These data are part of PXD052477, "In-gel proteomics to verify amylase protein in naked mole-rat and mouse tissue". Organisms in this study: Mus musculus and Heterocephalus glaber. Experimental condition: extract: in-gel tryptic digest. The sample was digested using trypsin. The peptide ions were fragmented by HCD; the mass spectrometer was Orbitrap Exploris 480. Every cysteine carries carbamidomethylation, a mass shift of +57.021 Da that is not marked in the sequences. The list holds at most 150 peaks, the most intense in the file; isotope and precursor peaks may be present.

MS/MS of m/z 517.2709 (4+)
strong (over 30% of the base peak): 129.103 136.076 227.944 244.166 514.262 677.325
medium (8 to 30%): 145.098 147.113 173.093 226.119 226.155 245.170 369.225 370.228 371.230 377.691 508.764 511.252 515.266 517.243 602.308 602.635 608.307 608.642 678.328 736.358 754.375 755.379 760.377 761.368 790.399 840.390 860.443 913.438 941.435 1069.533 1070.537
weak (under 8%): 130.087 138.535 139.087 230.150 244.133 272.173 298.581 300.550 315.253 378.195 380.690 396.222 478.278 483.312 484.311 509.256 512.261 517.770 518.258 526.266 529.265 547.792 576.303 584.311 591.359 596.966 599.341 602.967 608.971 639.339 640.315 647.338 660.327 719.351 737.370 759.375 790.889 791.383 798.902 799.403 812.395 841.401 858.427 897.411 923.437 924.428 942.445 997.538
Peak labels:
mz,ion
244.166,y2
129.103,y1-18
136.076,Y immonium
514.262,b4
677.325,b5
147.113,y1
840.390,b6
941.435,b7
608.642,b15^3+ isotope
1069.533,b8
226.155,y2-18
678.328,b5 isotope
511.252,PQGLD internal
226.119,PQ internal
1070.537,b8 isotope
608.307,b15^3+
790.399,b13^2+
602.308,y5
515.266,b4 isotope
245.170,y2 isotope
913.438,a7
942.445,b7 isotope
230.150,TK internal
997.538,y9
396.222,PQGL internal
526.266,b8-18^2+
841.401,b6 isotope
923.437,b7-18
584.311,y5-18
130.087,y1-17
924.428,b7-17
812.395,a6
608.971,b15^3+ 2nd isotope
Top candidate: ERLDYYTKPQGLDKDPK - near certain, 99%
Modifications: none; Chemical formula: C92H144N24O30; Calculated monoisotopic mass: 2065.0480 Da; Precursor mass error: +3.1 ppm; Bonds covered: 9 of 16; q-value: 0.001; Protein: Ankyrin repeat and MYND domain-containing protein 2 (ANKMY2, A0A0P6JB52); Protein positions: 139-155; Precursor neutral mass: 2065.054 Da; Stretches of unproven order: E1-D4, P9-L12, K14-D15